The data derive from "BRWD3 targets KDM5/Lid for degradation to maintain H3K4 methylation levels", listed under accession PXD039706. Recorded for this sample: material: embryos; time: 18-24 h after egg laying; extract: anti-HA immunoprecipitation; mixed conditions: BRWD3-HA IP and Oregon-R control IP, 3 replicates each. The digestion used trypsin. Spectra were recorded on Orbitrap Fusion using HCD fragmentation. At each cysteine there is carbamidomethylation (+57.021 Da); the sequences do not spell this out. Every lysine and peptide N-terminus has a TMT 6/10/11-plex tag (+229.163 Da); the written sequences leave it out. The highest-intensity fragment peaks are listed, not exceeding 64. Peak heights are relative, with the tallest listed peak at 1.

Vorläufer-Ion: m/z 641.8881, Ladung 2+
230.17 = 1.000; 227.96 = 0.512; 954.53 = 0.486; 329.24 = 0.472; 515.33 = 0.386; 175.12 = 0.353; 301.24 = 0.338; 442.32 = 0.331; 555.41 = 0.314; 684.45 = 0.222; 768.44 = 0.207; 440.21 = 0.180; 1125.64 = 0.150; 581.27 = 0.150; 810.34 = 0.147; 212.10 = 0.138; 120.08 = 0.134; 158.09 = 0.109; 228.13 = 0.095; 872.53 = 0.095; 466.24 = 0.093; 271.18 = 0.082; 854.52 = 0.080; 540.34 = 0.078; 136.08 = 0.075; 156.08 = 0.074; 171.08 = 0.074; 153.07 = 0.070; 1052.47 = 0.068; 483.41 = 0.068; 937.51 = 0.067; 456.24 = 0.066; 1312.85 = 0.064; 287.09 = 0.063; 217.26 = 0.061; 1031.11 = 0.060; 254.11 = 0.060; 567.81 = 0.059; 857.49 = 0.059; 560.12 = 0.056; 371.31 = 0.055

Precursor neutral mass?
The value is 1281.762 Da, the product of (m/z − 1.00728) and 2.

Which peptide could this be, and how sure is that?
* VPNIDINLR, probability 99%

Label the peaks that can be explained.
y1-NH3 158.09
y1 175.12
intact tag 230.17
y2-NH3 271.18
a1 301.24
b1 329.24
internal-PNID 440.21
internal-NIDI 456.24
y4 515.33
b3 540.34
b5 768.44
y7 857.49
y8-NH3 937.51
y8 954.53

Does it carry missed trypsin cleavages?
No missed cleavages.

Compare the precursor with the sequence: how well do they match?
The calculated m/z equals 641.8877; accordingly, the error equals +0.7 ppm.